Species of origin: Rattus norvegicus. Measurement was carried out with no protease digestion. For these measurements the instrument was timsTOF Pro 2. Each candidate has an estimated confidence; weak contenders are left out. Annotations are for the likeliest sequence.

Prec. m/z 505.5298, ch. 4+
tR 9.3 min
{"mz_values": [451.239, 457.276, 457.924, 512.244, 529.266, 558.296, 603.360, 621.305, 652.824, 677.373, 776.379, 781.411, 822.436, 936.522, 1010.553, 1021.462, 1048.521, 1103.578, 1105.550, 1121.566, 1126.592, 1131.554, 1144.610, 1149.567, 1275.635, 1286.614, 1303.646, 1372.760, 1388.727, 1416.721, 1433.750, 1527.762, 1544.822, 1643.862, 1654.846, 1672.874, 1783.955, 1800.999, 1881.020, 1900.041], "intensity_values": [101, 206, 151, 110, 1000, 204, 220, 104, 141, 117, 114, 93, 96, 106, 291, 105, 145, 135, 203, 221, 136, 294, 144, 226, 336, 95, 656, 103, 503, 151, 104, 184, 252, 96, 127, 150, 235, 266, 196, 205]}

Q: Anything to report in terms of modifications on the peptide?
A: The answer is no.

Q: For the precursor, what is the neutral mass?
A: (m/z − 1.00728) × 4 = 2018.090 Da.

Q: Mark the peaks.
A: {"529.266": "b4+", "822.436": "b6+ +HR", "1048.521": "b8+ +PE", "1149.567": "b9+ +T", "1303.646": "b11+ +PG", "1416.721": "b12+ +I", "1544.822": "b13+ +K", "1672.874": "b14+ +Q", "558.296": "b14+++", "1800.999": "b15+ +K", "1900.041": "b16+ +V", "457.276": "y4-H2O+", "936.522": "y16-H2O++", "512.244": "b4-NH3+", "451.239": "b7-H2O++", "1131.554": "b9-H2O+", "1286.614": "b11-NH3+", "1527.762": "b13-NH3+", "1654.846": "b14-H2O+", "1783.955": "b15-NH3+", "1121.566": "a9+", "1275.635": "a11+", "1388.727": "a12+"}

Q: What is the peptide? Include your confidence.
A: ERKDHRPETPGIKQKVT (near certain, 99%)